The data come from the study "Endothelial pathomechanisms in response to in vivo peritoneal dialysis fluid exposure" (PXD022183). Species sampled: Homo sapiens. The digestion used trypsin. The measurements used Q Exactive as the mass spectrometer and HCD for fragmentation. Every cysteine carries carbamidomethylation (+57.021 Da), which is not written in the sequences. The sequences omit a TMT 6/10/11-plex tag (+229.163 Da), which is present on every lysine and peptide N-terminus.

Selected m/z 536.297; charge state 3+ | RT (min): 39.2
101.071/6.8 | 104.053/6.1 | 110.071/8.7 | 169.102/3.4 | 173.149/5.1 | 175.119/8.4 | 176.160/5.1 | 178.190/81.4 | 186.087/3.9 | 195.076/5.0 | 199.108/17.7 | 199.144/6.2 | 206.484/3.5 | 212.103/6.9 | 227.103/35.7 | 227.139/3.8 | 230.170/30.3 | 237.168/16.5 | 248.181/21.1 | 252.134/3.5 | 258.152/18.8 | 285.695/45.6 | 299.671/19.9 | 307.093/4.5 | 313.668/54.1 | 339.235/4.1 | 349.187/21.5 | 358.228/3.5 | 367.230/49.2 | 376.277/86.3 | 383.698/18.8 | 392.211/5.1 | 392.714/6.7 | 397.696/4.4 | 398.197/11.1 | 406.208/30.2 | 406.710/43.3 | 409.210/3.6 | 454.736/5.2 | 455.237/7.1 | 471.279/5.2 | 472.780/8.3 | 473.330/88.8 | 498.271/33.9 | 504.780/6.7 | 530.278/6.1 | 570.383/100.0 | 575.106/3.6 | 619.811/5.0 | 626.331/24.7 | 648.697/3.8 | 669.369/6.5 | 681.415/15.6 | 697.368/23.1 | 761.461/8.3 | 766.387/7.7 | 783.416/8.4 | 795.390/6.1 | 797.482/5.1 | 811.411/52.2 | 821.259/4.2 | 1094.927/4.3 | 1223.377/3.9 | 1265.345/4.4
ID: HMQANPEPPK, 99%
Calculated mass: 1605.8703 Da
Bond coverage: 9 of 9
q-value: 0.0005
Protein: Ras suppressor protein 1 (RSU1, Q15404)
Species: Homo sapiens
Order not fixed by the main ion series: none
Peak assignments:
| m/z | ion |
|---|---|
| 570.383 | y3+ |
| 473.330 | y2+ |
| 376.277 | y1+ |
| 313.668 | b3++ |
| 811.411 | b5+ |
| 367.230 | b1+ |
| 285.695 | y3++ |
| 227.103 | internal PE |
| 498.271 | b2+ |
| 230.170 | tag ion |
| 406.208 | b5++ |
| 626.331 | b3+ |
| 697.368 | b4+ |
| 349.187 | b4++ |
| 199.108 | internal PE-CO |
| 237.168 | y2++ |
| 681.415 | y4-H2O+ |
| 110.071 | H immonium |
| 783.416 | a5+ |
| 212.103 | internal NP |
| 101.071 | Q immonium |
| 669.369 | a4+ |
| 104.053 | M immonium |
| 454.736 | b6++ |
| 397.696 | b5-NH3++ |
| 339.235 | a1+ |
| 186.087 | internal AN |